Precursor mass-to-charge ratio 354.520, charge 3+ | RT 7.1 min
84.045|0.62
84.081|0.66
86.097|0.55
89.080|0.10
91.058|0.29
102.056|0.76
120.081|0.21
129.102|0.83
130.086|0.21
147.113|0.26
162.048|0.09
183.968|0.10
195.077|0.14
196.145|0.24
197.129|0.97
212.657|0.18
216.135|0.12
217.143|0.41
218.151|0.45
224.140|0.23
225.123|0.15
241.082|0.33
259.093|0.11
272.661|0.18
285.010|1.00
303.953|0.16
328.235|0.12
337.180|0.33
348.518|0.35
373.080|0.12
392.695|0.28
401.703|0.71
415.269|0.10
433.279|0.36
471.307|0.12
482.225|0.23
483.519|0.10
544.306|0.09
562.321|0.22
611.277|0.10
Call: QLEEESKAK
Certainty: firm
Modified residues: none; Formula: C44H76N12O18; Monoisotopic mass: 1060.5401 Da; Cleavages seen: 4 of 8
Peak assignments: 84.045 immonium E-H2O, 84.081 immonium K-NH3, 86.097 immonium L/I, 102.056 immonium E, 129.102 y_1-H2O, 130.086 y_1-NH3, 147.113 y_1, 217.143 y_4²⁺, 218.151 y_2, 224.140 b_2-H2O, 225.123 b_2-NH3, 272.661 y_5-H2O²⁺, 328.235 y_3-H2O, 337.180 y_6-H2O²⁺, 348.518 parent-H2O³⁺, 401.703 y_7-H2O²⁺, 415.269 y_4-H2O, 433.279 y_4, 482.225 b_4-H2O, 544.306 y_5-H2O, 562.321 y_5

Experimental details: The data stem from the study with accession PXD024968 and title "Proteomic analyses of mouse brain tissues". Biological source: Mus musculus. Protease for the digest: trypsin. Instrument and fragmentation method: Q Exactive HF, HCD.